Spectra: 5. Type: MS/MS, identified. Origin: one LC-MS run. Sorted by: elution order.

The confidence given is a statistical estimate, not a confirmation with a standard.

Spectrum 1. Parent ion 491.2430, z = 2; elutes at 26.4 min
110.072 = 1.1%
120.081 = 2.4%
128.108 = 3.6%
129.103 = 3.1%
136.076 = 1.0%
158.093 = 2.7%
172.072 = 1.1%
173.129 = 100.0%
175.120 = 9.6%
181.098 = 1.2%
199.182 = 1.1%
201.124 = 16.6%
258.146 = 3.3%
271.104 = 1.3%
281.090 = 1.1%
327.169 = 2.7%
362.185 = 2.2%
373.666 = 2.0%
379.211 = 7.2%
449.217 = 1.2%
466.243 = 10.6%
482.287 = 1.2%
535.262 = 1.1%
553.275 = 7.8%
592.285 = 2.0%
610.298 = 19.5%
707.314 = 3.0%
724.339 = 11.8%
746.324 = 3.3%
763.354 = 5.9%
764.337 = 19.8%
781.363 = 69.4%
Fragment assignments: 175.120: y1; 379.211: y3; 466.243: y4; 553.275: y5; 610.298: y6; 724.339: y7; 781.363: y8; 201.124: b2; 258.146: b3; 158.093: y1-NH3; 362.185: y3-NH3; 449.217: y4-NH3; 535.262: y5-H2O; 592.285: y6-H2O; 707.314: y7-NH3; 763.354: y8-H2O; 764.337: y8-NH3; 173.129: a2; 172.072: internal GN; 120.081: F immonium
First choice: SLGNGSSGFR
How sure: 99%

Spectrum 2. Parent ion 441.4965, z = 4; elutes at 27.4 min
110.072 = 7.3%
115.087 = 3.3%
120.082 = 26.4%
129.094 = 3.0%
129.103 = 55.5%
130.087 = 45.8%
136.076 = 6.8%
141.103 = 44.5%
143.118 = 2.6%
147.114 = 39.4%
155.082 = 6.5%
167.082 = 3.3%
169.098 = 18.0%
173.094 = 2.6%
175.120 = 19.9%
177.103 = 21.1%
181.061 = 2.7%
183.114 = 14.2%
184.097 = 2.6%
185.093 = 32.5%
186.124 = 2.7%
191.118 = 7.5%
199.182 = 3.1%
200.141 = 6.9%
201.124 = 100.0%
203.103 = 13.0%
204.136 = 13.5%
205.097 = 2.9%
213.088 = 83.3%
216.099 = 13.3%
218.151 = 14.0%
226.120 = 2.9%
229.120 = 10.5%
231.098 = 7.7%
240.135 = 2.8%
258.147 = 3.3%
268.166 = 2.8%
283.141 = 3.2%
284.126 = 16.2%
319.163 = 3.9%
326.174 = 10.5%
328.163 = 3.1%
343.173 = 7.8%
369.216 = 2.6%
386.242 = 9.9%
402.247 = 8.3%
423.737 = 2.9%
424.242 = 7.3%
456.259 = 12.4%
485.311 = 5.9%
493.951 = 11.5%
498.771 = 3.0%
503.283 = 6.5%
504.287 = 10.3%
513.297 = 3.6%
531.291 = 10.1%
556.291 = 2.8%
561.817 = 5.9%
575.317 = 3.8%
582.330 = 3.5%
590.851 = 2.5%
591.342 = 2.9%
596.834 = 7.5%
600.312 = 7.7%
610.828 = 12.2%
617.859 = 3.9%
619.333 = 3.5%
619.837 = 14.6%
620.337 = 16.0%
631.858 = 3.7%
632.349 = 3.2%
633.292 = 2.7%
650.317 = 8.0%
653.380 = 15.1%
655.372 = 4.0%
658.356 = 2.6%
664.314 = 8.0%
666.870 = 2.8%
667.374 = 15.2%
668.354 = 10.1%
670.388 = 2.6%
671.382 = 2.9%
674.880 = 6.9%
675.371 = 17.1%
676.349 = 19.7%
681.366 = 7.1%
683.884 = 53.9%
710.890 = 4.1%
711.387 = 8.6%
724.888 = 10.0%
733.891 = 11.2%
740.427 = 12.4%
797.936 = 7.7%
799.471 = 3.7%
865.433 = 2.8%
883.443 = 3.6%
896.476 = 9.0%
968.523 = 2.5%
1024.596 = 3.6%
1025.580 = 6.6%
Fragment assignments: 147.114: y1; 218.151: y2; 485.311: y5; 1025.580: y10; 513.297: y10²⁺; 591.342: y11²⁺; 655.372: y12²⁺; 683.884: y13²⁺; 456.259: y13³⁺; 740.427: y14²⁺; 493.951: y14³⁺; 797.936: y15²⁺; 423.737: y16⁴⁺; 169.098: b2; 284.126: b3; 129.103: y1-H2O; 130.087: y1-NH3; 200.141: y2-H2O; 201.124: y2-NH3; 504.287: y10-H2O²⁺; 674.880: y13-H2O²⁺; 675.371: y13-NH3²⁺; 141.103: a2; 268.166: internal PGL; 326.174: internal PDL
First choice: APDLGQRPQ[Deamidated]GTRPGLAK
How sure: 85%
Competing matches: APDLGQ[Deamidated]RPQGTRPGLAK - 15%

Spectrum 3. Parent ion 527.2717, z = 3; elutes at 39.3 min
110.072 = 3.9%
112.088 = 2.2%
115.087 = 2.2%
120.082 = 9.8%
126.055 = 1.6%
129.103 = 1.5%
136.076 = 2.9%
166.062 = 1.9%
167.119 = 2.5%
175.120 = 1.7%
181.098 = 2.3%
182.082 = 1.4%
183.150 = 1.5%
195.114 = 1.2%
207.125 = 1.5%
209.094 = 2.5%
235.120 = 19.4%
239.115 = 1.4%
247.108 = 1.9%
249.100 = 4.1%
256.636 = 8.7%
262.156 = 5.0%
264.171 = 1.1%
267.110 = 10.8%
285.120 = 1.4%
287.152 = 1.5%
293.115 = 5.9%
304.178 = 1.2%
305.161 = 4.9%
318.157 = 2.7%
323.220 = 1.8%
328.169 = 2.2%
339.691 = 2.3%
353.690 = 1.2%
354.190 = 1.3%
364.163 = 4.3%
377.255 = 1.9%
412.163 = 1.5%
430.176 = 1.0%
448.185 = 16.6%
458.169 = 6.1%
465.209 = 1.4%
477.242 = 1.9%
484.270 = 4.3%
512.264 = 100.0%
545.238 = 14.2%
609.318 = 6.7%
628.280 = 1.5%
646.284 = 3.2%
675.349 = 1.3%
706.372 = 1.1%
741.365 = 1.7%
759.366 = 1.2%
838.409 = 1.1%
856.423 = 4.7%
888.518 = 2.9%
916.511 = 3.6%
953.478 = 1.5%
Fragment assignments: 182.082: y1; 448.185: y3; 545.238: y4; 646.284: y5; 759.366: y6; 856.423: y7; 953.478: y8; 477.242: y8²⁺; 293.115: y2-H2O; 430.176: y3-H2O; 628.280: y5-H2O; 741.365: y6-H2O; 838.409: y7-H2O; 209.094: b2-H2O; 512.264: b4-H2O; 256.636: b4-H2O²⁺; 609.318: b5-H2O; 305.161: b5-H2O²⁺; 706.372: b6-H2O; 353.690: b6-H2O²⁺; 916.511: b8-H2O; 167.119: internal PP-CO; 195.114: internal PP; 207.125: internal PH-CO; 235.120: internal PH; 239.115: internal HE-CO; 249.100: internal HE-H2O; 267.110: internal HE; 304.178: internal FR; 364.163: internal PHE; 465.209: internal TPHE; 675.349: internal PITPHE; 110.072: H immonium; 112.088: R-NH3 immonium; 120.082: F immonium; 136.076: Y immonium
First choice: EPFRPPPITPHEY
How sure: 99%

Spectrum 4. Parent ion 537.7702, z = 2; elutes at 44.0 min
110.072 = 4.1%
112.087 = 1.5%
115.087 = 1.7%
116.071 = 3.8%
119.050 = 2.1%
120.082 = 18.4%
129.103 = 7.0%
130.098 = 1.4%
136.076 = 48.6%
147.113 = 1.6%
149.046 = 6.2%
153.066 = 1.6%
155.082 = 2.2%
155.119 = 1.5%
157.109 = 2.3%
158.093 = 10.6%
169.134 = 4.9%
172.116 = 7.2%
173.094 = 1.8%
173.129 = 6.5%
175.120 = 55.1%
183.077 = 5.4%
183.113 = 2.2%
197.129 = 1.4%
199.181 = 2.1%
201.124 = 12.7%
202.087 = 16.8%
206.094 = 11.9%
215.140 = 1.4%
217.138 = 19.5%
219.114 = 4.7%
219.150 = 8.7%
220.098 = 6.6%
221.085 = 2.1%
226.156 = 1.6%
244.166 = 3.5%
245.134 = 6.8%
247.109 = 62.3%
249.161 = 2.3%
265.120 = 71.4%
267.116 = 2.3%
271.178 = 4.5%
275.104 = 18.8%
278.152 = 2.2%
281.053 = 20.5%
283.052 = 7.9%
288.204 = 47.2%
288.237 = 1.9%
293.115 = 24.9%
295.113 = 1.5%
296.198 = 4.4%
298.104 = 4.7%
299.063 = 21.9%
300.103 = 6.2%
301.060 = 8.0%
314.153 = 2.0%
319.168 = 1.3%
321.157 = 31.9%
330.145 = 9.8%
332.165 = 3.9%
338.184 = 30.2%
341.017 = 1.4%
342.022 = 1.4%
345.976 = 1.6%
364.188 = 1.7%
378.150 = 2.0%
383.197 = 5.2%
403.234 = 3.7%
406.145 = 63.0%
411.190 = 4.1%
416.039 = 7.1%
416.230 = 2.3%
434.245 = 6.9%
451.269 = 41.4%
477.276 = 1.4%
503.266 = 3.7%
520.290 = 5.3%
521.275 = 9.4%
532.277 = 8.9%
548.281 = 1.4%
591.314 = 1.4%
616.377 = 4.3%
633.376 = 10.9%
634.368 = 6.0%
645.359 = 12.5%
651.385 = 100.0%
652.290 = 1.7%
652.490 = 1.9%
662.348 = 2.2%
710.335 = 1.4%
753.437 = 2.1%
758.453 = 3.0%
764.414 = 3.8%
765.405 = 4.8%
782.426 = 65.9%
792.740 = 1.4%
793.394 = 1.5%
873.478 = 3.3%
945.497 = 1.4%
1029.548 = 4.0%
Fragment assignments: 175.120: y1; 338.184: y2; 451.269: y3; 651.385: y5; 782.426: y6; 945.497: y7; 293.115: b2; 157.109: y1-H2O; 158.093: y1-NH3; 321.157: y2-NH3; 434.245: y3-NH3; 520.290: y4-H2O; 521.275: y4-NH3; 633.376: y5-H2O; 764.414: y6-H2O; 765.405: y6-NH3; 275.104: b2-H2O; 406.145: b3-H2O; 265.120: a2; 173.129: internal LS-CO; 183.113: internal LS-H2O; 201.124: internal LS; 217.138: internal ML-CO; 245.134: internal ML; 267.116: internal YM-CO; 295.113: internal YM; 314.153: internal MLS-H2O; 332.165: internal MLS; 364.188: internal SLY; 477.276: internal LSLY; 112.087: R-NH3 immonium; 136.076: Y immonium
First choice: EYMLSLYR
How sure: 98%

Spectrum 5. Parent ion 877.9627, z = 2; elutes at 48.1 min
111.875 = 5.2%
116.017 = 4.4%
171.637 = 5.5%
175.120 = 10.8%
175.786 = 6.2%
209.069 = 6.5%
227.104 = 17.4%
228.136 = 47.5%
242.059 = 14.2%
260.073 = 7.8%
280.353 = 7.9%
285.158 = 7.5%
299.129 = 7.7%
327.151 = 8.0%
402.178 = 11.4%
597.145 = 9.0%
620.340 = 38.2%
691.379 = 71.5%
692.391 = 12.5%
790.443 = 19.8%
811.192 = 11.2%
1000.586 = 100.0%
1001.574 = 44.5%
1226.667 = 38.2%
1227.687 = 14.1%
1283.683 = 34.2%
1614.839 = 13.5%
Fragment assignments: 175.120: y1; 620.340: y6; 691.379: y7; 790.443: y8; 1000.586: y10; 227.104: internal PE; 228.136: internal VAG
First choice: [Acetyl]-GLVC[Carbamidomethyl]GPEPLVAGSTLSR
How sure: 90%

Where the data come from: Biological source: Homo sapiens. Fragmentation technique: HCD.